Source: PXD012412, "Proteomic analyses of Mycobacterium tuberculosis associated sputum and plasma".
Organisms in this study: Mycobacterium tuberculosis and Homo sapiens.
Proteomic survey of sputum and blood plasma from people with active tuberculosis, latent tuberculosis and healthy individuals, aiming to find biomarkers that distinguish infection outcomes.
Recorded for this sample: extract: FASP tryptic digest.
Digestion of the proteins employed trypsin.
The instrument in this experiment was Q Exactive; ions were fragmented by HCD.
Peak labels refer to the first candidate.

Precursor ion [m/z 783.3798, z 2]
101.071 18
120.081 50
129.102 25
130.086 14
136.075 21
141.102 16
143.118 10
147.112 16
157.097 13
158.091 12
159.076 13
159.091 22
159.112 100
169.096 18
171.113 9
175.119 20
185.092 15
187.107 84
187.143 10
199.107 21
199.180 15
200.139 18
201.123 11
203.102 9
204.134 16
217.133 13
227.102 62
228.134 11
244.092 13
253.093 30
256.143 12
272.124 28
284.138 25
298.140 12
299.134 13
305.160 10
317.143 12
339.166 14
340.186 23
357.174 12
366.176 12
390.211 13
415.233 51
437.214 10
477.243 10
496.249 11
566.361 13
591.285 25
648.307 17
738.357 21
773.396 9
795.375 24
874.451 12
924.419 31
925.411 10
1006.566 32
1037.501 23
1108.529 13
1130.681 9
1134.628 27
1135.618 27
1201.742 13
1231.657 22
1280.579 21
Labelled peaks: none
Best hit: not identified